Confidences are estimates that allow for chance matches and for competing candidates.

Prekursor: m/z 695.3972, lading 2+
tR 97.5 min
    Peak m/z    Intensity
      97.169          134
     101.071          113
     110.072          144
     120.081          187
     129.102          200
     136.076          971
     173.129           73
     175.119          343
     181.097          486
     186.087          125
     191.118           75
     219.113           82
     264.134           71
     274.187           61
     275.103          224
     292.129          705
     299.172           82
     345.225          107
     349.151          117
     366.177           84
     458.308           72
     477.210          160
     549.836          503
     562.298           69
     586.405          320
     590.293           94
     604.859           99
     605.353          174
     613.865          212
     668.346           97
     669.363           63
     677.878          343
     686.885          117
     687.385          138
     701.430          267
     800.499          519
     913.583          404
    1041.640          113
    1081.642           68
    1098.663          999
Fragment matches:
m/z 175.119: y1+ +R
m/z 274.187: y2+ +V
m/z 345.225: y3+ +A
m/z 458.308: y4+ +L
m/z 586.405: y5+ +K
m/z 701.430: y6+ +D
m/z 800.499: y7+ +V
m/z 913.583: y8+ +I
m/z 1041.640: y9+ +Q
m/z 1098.663: y10+ +G
m/z 549.836: y10++
m/z 613.865: y11++ +Q
m/z 292.129: b2+ +YQ
m/z 349.151: b3+ +G
m/z 477.210: b4+ +Q
m/z 590.293: b5+ +I
m/z 1081.642: y10-NH3+
m/z 604.859: y11-H2O++
m/z 605.353: y11-NH3++
m/z 275.103: b2-NH3+
m/z 264.134: a2+
m/z 562.298: a5+
m/z 686.885: precursor-NH3++
m/z 186.087: QG internal
m/z 299.172: GQI internal
m/z 101.071: imm(Q)
m/z 136.076: imm(Y)
m/z 687.385: precursor-NH3++ isotope
Putative IDs:
  YQGQIVDKLAVR: secure, 99%
Modifications: none | Molecular formula: C62H104N18O18 | Monoisotopic mass: 1388.7776 Da | Precursor mass error: +1.6 ppm | Share of listed intensity explained: 79% | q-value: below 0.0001 | Precursor neutral mass: 1388.780 Da | Residues the ladder does not order: none

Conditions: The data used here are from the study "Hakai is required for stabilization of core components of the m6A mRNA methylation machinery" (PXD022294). The sample comes from Drosophila melanogaster. Proteolytic enzyme: trypsin. Note that the data were acquired on Q Exactive Plus with HCD fragmentation.